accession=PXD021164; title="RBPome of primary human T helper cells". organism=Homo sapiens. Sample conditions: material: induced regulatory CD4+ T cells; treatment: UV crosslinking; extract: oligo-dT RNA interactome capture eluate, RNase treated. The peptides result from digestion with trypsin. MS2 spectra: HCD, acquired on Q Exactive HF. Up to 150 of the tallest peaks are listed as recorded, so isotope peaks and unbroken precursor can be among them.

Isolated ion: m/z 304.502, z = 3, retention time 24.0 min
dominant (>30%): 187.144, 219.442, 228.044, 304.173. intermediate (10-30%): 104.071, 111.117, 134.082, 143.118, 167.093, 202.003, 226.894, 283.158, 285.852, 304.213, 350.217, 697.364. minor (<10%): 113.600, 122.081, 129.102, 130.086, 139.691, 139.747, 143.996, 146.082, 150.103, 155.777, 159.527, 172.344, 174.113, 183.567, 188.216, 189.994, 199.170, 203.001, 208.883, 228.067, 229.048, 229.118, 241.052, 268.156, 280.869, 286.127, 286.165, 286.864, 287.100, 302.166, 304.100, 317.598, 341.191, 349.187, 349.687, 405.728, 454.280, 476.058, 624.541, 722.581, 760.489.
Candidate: TIDQIH(cam)K (favoured)
Annotated peaks:
129.102	y1-H2O
130.086	y1-NH3
187.144	a2
283.158	y4-NH3(2+)
341.191	y2
349.187	y5(2+)
349.687	y5(2+) iso1
405.728	y6(2+)
454.280	y3
697.364	y5